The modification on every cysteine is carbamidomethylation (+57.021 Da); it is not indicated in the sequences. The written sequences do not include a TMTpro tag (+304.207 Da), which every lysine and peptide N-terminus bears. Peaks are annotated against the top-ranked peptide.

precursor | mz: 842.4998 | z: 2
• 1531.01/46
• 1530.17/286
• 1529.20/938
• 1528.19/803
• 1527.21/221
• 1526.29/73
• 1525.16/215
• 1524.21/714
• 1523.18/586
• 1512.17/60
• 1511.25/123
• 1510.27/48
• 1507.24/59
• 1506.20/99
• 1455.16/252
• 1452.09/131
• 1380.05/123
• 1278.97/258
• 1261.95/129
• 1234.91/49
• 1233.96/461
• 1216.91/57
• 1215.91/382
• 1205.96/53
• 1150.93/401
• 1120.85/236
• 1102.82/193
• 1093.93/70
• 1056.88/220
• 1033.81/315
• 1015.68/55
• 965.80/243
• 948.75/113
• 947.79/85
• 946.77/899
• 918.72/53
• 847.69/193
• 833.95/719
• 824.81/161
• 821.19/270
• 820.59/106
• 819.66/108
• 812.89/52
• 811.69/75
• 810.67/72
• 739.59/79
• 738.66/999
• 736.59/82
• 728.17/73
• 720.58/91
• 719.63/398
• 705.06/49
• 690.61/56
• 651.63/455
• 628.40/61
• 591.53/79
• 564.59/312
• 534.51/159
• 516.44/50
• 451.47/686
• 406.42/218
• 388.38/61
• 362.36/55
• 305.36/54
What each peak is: {"y1 +K": 451.47, "y2 +L": 564.59, "y3 +S": 651.63, "y4 +S": 738.66, "y6 +QV": 965.80, "y7 +Q": 1093.93, "y8 +G": 1150.93, "y9 +Q": 1278.97, "b1 +T": 406.42, "b2 +Q": 534.51, "b3 +G": 591.53, "b4 +Q": 719.63, "b5 +Q": 847.69, "b6 +V": 946.77, "b7 +S": 1033.81, "b8 +S": 1120.85, "b9 +L": 1233.96, "y6-NH3": 948.75, "y9-NH3": 1261.95, "b2-H2O": 516.44, "b7-H2O": 1015.68, "b8-H2O": 1102.82, "b9-H2O": 1215.91, "a6": 918.72, "a9": 1205.96, "a5 or y5-H2O": 819.66, "parent-H2O 2+": 833.95, "b4 M+1": 720.58, "y4 M+1": 739.59, "b9 M+1": 1234.91}
Candidates, best first: {"TQGQQVSSLK": "very strong"}
Formula: C60[13C]14H128N16[15N]4O23
Mass error: +2.3 ppm
Explained intensity: 57%
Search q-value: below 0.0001
Source protein: Enhancer of mRNA-decapping protein 3 (EDC3, Q96F86)
Protein positions: 388-397
Order not fixed by the main ion series: none

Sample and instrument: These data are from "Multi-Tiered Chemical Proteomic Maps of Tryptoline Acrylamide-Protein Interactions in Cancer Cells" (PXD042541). The sample was sourced from Homo sapiens. Experimental condition: strain: Ramos; material: cells. Protein digestion was performed with trypsin. Fragmentation technique: CID. MS2 resolution: low (0.5 m/z tolerance).